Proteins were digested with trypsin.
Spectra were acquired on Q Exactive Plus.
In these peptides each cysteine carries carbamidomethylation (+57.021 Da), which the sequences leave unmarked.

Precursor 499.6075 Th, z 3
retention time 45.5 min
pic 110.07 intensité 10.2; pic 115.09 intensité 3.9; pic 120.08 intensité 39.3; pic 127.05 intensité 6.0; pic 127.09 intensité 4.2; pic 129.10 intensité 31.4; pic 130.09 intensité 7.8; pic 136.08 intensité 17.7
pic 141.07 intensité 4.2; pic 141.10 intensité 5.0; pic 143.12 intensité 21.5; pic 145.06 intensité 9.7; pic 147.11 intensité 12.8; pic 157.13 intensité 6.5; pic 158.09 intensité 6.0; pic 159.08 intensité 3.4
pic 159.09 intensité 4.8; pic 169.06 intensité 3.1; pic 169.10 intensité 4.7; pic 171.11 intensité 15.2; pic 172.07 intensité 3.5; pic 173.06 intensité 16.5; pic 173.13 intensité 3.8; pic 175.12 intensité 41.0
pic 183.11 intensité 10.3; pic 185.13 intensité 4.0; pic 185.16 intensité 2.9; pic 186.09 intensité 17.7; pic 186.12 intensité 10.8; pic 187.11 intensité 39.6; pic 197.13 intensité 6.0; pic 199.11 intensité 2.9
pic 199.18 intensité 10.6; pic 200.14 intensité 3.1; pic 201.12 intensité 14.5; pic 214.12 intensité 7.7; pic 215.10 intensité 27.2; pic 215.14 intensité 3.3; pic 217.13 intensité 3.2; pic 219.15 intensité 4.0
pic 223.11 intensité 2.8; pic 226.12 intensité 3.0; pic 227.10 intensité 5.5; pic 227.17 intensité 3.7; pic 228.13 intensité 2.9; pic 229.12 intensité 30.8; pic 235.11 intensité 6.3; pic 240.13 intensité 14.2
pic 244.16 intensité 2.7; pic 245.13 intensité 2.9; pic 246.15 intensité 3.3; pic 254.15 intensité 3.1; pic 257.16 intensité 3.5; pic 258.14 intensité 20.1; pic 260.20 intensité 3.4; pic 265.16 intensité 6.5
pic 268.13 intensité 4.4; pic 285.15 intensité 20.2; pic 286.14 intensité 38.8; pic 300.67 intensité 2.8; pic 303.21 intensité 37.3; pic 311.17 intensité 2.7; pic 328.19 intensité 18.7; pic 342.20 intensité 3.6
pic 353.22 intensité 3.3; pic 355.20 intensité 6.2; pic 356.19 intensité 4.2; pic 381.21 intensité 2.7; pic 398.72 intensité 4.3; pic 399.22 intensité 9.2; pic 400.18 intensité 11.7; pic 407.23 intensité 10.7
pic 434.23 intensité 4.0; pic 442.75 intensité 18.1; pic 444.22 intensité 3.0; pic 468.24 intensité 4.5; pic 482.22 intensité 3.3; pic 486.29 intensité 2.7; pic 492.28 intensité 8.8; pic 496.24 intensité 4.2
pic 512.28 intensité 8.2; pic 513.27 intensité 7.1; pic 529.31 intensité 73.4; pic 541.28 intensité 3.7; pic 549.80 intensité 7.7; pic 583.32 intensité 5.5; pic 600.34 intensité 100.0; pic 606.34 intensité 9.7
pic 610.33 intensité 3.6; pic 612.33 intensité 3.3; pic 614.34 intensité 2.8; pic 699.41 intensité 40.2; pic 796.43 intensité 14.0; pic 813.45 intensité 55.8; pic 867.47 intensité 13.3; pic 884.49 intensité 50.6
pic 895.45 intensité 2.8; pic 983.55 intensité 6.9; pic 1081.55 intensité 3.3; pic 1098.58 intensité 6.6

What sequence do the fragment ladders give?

Charge 3+ and m/z 499.6075 put the neutral mass of the precursor at 1495.801 Da.

y series, C-terminal residue first, counted from water plus a proton (19.018):
y1 175.12: +156.10 = R
y2 303.21: +128.09 = K
y4 529.31: +226.10 = a gap that may be E + P (this step gives no order)
y5 600.34: +71.03 = A
y6 699.41: +99.07 = V
y7 813.45: +114.04 = N
y8 884.49: +71.04 = A
y9 983.55: +99.06 = V
y10 1098.58: +115.03 = D
Going from the last y ion to the whole peptide (MH+): 398.23 = an unassigned stretch

b ladder from the N-terminus, baseline proton = 1.007:
b2 173.06: +172.05 = a gap that may be D + G (this step gives no order)
b3 286.14: +113.08 = L/I
b4 399.22: +113.08 = L/I

The steps fix {172.05}LLDVANVA{226.10}KR, where a mass stands for residues that they leave open. I and L are not distinguished.

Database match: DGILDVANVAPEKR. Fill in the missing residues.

172.05 Da is DG, whose residues add up to 172.048.
226.10 Da is PE, whose residues add up to 226.095.
The peptide's calculated mass is 1495.799 Da.

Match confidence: secure, 99%
Ion assignments: 141.10 int(AP-CO), 143.12 int(GI-CO), 145.06 a_2, 158.09 y_1-NH3, 169.10 int(AP), 171.11 int(GI), 173.06 b_2, 175.12 y_1, 186.09 int(AN), 186.12 int(NV-CO), 187.11 int(DV-CO), 199.11 int(PE-CO), 199.18 int(IL-CO), 201.12 int(LD-CO), 214.12 int(NV), 215.10 int(DV), 227.10 int(PE), 227.17 int(IL), 229.12 int(LD), 258.14 a_3, 265.16 y_4++, 268.13 b_3-H2O, 285.15 int(VAN), 286.14 b_3, 300.67 y_5++, 303.21 y_2, 328.19 int(LDV), 342.20 int(ILD), 355.20 int(PEK), 356.19 int(ANVA), 381.21 b_4-H2O, 398.72 y_7-NH3++, 399.22 b_4, 400.18 int(DVAN), 407.23 y_7++, 434.23 y_8-NH3++, 442.75 y_8++, 492.28 y_9++, 496.24 b_5-H2O, 512.28 y_4-NH3, 529.31 y_4, 541.28 y_10-NH3++, 549.80 y_10++, 583.32 y_5-NH3, 600.34 y_5, 606.34 y_11++, 699.41 y_6, 796.43 y_7-NH3, 813.45 y_7, 867.47 y_8-NH3, 884.49 y_8, 983.55 y_9, 1081.55 y_10-NH3, 1098.58 y_10